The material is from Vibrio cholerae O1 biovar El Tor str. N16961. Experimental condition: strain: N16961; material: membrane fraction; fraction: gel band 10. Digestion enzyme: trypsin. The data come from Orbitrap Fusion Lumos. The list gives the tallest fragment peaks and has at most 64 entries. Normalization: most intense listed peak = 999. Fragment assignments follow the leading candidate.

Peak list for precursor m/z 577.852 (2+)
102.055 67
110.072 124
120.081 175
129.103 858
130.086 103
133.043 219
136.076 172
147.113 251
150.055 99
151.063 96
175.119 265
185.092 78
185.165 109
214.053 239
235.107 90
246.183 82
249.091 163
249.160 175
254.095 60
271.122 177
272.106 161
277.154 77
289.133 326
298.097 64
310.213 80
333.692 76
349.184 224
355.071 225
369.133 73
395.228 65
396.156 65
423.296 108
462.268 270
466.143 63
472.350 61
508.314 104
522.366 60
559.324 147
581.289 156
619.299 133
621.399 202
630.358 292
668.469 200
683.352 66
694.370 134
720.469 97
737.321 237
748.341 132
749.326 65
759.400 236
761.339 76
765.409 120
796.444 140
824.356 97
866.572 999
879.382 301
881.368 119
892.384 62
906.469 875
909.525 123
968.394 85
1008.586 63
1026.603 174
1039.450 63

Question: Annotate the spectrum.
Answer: 147.113 = y1, 246.183 = y2, 472.350 = y4, 668.469 = y6, 866.572 = y8, 1026.603 = y9, 289.133 = b2, 683.352 = b6, 796.444 = b7, 909.525 = b8, 1008.586 = b9, 129.103 = y1-H2O, 130.086 = y1-NH3, 271.122 = b2-H2O, 272.106 = b2-NH3, 310.213 = int(PVL), 395.228 = int(PTPV), 423.296 = int(PVLL), 508.314 = int(PTPVL), 522.366 = int(PVLLV), 621.399 = int(PTPVLL), 133.043 = immonium C(cam)

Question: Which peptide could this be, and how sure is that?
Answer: KC(cam)PTPVLLVK - 99%
Further peaks fit a co-eluting peptide: VLC(cam)HALASGSC(cam)DLSSR (3+), giving 175.119 = y1, 349.184 = y3, 462.268 = y4, 581.289 = b5, 694.370 = b6, 737.321 = y6, 765.409 = b7, 824.356 = y7, 1039.450 = y10